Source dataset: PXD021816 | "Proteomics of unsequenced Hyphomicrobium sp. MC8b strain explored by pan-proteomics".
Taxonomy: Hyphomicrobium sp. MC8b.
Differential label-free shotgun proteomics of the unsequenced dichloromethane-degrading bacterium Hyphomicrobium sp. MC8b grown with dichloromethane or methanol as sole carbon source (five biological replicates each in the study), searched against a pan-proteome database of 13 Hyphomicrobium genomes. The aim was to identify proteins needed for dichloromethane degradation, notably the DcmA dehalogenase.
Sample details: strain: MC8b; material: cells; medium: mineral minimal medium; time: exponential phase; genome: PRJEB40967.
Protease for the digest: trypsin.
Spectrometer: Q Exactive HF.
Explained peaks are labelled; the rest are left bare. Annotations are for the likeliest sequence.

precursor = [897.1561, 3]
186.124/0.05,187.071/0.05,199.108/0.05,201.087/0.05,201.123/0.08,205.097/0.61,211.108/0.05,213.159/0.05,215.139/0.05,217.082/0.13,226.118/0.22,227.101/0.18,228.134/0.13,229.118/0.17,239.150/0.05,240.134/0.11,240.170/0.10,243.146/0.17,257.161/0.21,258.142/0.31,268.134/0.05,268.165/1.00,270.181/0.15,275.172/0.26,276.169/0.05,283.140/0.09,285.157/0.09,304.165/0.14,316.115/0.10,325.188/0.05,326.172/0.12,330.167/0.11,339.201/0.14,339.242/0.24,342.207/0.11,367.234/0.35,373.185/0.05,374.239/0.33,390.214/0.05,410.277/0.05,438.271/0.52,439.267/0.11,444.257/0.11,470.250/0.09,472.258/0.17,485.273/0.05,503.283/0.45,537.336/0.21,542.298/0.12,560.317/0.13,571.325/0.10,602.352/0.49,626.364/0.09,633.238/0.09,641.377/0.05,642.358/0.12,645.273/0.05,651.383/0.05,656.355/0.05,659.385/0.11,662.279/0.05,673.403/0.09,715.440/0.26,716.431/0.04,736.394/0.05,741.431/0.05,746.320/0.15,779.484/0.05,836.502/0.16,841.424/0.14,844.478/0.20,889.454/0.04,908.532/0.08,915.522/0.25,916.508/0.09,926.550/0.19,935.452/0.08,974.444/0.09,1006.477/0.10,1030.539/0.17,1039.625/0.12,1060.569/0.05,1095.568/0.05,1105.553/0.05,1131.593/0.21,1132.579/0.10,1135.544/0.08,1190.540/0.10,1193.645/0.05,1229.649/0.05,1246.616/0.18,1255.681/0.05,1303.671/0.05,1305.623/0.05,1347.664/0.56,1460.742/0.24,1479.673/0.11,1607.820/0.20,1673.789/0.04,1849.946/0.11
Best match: unassigned